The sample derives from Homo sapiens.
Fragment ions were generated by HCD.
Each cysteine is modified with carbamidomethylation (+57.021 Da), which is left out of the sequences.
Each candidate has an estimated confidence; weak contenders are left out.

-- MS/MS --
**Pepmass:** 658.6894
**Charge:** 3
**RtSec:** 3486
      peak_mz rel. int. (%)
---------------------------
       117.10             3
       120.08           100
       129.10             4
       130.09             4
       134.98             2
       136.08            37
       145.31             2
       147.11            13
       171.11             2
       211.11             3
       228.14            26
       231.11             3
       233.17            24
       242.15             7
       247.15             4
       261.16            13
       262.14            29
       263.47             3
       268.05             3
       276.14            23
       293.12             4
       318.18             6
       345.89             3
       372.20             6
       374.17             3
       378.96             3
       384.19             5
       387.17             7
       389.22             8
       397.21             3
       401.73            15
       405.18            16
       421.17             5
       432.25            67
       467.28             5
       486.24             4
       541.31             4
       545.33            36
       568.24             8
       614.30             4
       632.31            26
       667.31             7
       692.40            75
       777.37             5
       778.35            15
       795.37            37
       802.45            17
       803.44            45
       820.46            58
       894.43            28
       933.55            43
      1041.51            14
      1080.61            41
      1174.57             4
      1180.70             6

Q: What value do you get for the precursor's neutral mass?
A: M = (m/z − 1.00728) × 3 = 1973.046 Da.

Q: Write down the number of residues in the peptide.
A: Length: 16 residues.

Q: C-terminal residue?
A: Lysine, symbol K.

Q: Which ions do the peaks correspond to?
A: y1 (147.11) | y2 (262.14) | y4 (432.25) | y5 (545.33) | y6 (692.40) | y7 (820.46) | y8 (933.55) | y8²⁺ (467.28) | y9 (1080.61) | b2 (228.14) | b5 (632.31) | b6 (795.37) | b7 (894.43) | b8 (1041.51) | y1-H2O (129.10) | y1-NH3 (130.09) | y7-H2O (802.45) | y7-NH3 (803.44) | y7-H2O²⁺ (401.73) | b2-NH3 (211.11) | b4-NH3 (486.24) | b5-H2O (614.30) | b6-H2O (777.37) | b6-NH3 (778.35) | int LG (171.11) | int FL-CO (233.17) | int LQ (242.15) | int VF (247.15) | int FL (261.16) | int QF (276.14) | int EY (293.12) | int FLG (318.18) | int FQE-H2O (387.17) | int FLQ (389.22) | int FQE (405.18) | int FQEY (568.24) | immonium F (120.08) | immonium Y (136.08)

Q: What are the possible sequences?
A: VQFQEYVFLQFLGLDK (0.99)

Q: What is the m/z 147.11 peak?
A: The m/z 147.11 peak is y1, meaning the last residue (K), charge 1+.

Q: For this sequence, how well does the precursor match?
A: Using the theoretical m/z of 658.6839, one obtains an error of +8.4 ppm.